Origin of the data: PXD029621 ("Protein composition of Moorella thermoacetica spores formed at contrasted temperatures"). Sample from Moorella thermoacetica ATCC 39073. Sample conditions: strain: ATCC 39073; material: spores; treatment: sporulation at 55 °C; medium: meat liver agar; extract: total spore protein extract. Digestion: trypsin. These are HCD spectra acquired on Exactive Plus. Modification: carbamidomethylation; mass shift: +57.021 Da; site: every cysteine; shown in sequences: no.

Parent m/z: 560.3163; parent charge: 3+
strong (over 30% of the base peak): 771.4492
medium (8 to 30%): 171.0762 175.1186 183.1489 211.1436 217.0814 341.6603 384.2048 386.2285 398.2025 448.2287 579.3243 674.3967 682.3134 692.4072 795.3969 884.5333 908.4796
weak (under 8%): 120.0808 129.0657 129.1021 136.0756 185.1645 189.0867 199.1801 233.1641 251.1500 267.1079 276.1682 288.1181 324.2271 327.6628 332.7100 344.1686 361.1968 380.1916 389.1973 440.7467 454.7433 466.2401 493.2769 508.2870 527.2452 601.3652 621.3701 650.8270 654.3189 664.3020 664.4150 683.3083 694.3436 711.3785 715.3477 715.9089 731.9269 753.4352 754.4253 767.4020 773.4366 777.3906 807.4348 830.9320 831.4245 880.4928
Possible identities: {"TDAKEHLLPLLSWR": 0.99}
Mods: none | Calculated mass: 1677.9202 Da | Precursor error: +4.1 ppm | Matched intensity: 72% | Source protein: Corrinoid/iron-sulfur protein large subunit (acsC, Q07340) | Location: 295-308
Peak assignments: 771.4492 y6, 682.3134 b6, 674.3967 y5, 386.2285 y6^2, 183.1489 int LP-28, 217.0814 b2, 795.3969 b7, 211.1436 int LP, 175.1186 y1, 398.2025 b7^2, 448.2287 y3, 341.6603 b6^2, 884.5333 y7, 908.4796 b8, 189.0867 a2, 380.1916 int EHL, 654.3189 a6, 754.4253 y6-17, 466.2401 int AKEH, 767.4020 a7, 527.2452 b5-18, 664.3020 b6-18, 508.2870 int KEHL, 361.1968 y2, 267.1079 int EH, 454.7433 b8^2, 251.1500 int HL, 344.1686 y2-17, 753.4352 y6-18, 324.2271 int LLP, 389.1973 b7-18^2, 777.3906 b7-18, 731.9269 y12^2, 493.2769 int EHLL, 288.1181 b3